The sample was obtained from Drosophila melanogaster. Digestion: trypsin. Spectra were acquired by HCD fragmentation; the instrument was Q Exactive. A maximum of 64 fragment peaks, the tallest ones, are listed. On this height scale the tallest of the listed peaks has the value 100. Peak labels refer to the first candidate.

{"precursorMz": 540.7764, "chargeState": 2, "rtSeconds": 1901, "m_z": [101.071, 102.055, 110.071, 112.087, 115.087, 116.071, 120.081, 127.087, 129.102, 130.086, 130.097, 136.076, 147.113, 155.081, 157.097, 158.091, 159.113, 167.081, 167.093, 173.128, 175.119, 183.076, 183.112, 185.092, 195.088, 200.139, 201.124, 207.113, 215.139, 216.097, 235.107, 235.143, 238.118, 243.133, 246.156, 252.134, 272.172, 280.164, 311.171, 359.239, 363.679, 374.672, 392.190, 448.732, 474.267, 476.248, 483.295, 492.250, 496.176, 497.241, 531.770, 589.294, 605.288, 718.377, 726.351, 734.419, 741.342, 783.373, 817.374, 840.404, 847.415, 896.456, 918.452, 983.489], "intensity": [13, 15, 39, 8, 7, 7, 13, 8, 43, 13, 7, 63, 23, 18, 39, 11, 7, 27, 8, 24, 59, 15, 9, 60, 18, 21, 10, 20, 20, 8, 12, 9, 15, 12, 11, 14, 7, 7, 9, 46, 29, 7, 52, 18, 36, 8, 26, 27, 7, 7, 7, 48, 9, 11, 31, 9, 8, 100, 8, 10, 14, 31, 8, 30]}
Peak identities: 175.119 = y1; 359.239 = y3; 474.267 = y4; 589.294 = y5; 726.351 = y6; 363.679 = y6^2; 783.373 = y7; 392.190 = y7^2; 896.456 = y8; 448.732 = y8^2; 983.489 = y9; 185.092 = b2; 158.091 = y1-NH3; 167.081 = b2-H2O; 280.164 = b3-H2O; 157.097 = a2; 531.770 = p-H2O^2; 167.093 = int(GH-CO); 173.128 = int(SI-CO); 183.112 = int(SI-H2O); 195.088 = int(GH); 201.124 = int(SI); 110.071 = immonium H; 112.087 = immonium R-NH3
Sequence: PSIGHDDALR
Probability: 0.99
Close rivals: none in contention
Formula: C45H73N15O16; Monoisotopic mass: 1079.5360 Da; Precursor mass error: +2.1 ppm; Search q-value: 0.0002; Species: Drosophila melanogaster; Precursor neutral mass: 1079.538 Da